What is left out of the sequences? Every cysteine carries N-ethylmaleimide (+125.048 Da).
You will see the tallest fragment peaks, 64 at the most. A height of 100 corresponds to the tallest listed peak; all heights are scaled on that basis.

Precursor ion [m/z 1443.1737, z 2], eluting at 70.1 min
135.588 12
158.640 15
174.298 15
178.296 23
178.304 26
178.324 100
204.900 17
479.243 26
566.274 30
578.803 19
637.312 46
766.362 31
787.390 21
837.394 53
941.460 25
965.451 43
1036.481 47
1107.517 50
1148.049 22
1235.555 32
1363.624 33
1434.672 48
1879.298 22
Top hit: IFGGSEPVTAAEYEAQQAAQAEASTSSGK
Chance of being right: 90%
Mods: none
Molecular formula: C122H189N33O48
Calculated monoisotopic mass: 2884.3363 Da
Precursor error: -1.2 ppm
Intensity explained: 67%
Backbone bonds with an ion: 13 of 28
Precursor neutral mass: 2884.333 Da
Fragment annotation: y5 479.243; y6 566.274; y7 637.312; y8 766.362; b8 787.390; y9 837.394; b10-H2O 941.460; y10 965.451; y11 1036.481; y12 1107.517; y23++ 1148.049; y13 1235.555; y14 1363.624; y15 1434.672

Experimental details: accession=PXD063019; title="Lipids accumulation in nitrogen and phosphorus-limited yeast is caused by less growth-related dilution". Species listed for the study: Yarrowia lipolytica and Rhodotorula toruloides. Sample details: strain: IFO0880; material: cells; method: label-free data-dependent acquisition, Orbitrap Fusion Lumos. Digestion protease: trypsin. Fragmentation | HCD.